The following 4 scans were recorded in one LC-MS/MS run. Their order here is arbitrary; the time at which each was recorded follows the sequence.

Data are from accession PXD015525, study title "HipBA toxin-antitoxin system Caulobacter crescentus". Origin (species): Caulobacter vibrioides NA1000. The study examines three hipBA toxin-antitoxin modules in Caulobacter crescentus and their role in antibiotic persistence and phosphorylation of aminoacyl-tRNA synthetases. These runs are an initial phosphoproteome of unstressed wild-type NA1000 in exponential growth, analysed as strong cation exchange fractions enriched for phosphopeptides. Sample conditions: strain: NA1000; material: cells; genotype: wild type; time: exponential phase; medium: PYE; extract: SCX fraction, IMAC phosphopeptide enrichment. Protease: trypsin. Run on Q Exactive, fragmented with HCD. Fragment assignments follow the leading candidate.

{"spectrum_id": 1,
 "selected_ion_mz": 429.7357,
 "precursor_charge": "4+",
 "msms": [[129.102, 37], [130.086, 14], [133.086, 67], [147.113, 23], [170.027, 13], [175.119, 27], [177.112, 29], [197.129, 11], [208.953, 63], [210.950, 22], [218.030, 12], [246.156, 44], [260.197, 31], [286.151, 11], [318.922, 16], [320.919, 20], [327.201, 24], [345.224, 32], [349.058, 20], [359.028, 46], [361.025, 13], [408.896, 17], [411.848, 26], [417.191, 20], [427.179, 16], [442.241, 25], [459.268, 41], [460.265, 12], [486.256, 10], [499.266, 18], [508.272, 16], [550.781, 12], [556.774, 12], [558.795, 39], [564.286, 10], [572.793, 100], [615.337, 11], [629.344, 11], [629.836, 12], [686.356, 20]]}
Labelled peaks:
  175.119 y1
  246.156 y2
  286.151 b2
  327.201 internal LNV
  345.224 y3
  417.191 b3
  442.241 y4-17
  459.268 y4
  499.266 b8-18^2
  508.272 b8^2
  572.793 b9^2
  686.356 b11^2
Top hit: REMIDRLTELNVAR, high
RT: 22.1 min

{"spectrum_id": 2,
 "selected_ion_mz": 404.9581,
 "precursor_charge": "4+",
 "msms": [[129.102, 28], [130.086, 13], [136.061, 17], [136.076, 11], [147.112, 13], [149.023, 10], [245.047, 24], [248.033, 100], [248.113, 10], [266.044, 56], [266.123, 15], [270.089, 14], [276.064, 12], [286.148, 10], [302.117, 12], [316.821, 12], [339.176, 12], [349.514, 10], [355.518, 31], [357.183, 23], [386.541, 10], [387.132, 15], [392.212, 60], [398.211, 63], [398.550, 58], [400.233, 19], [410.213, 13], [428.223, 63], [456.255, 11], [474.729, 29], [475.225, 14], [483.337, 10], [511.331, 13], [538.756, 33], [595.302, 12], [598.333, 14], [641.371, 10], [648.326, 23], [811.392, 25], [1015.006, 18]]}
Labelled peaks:
  129.102 y1-18
  130.086 y1-17
  136.076 immonium Y
  147.112 y1
  266.123 internal GAH
  286.148 b2
  316.821 y7^3
  339.176 b3-18
  357.183 b3
  410.213 b4-18
  428.223 b4
  474.729 y7^2
  538.756 y9^2
  595.302 y10^2
  598.333 b6
  648.326 y5
  811.392 y6
Top hit: ERAALGAHYTDREK, high
RT: 11.5 min

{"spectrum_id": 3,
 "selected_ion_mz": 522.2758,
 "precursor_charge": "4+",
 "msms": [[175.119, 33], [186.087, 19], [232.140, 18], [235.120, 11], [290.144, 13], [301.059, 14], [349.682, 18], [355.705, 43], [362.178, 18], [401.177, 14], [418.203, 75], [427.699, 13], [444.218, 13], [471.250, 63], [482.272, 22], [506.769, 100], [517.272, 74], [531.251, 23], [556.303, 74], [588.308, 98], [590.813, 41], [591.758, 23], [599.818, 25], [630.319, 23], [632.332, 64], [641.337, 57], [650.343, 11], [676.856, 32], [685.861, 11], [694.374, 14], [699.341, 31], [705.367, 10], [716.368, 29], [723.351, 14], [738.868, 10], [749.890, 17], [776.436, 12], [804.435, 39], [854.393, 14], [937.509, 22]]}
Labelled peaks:
  175.119 y1
  290.144 y2
  349.682 y6-18^2
  401.177 y3-17
  418.203 y3
  471.250 b9^2
  506.769 b10^2
  517.272 y4
  556.303 b11^2
  588.308 y5
  590.813 b12-18^2
  599.818 b12^2
  641.337 b13-18^2
  650.343 b13^2
  676.856 b14-18^2
  685.861 b14^2
  699.341 y6-17
  705.367 b7
  716.368 y6
  749.890 b15^2
  776.436 a8
  804.435 b8
Top hit: RGVSTGFVHAVSTAQAVQDR, high
RT: 19.5 min

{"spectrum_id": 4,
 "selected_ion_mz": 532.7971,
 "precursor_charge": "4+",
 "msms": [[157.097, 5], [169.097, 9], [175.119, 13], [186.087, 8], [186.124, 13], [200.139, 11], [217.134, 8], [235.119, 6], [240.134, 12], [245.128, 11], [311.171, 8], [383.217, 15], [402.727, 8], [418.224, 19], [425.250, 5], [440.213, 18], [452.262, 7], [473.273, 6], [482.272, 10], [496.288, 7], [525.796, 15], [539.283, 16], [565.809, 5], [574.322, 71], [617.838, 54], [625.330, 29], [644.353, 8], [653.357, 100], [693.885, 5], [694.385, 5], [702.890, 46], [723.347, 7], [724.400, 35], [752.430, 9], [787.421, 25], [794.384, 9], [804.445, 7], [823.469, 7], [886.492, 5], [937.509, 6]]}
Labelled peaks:
  169.097 b2-17
  175.119 y1
  186.124 b2
  217.134 internal PF-28
  240.134 b6-17^2
  245.128 internal PF
  311.171 internal VPN
  383.217 y9^3
  402.727 y6^2
  425.250 b5
  440.213 internal PAAAE
  452.262 y7^2
  496.288 b6
  525.796 y8^2
  539.283 internal PAAAEV
  565.809 y9-17^2
  574.322 y9^2
  617.838 y10^2
  625.330 b7
  644.353 y11-18^2
  653.357 y11^2
  693.885 y12-18^2
  694.385 y12-18^2 isotope
  702.890 y12^2
  724.400 b8
  752.430 y13^2
  787.421 y6-17
  804.445 y6
  823.469 b9
  886.492 y7-17
Top hit: GKPAAAEVVASPFVPNRYVR, high
RT: 22.3 min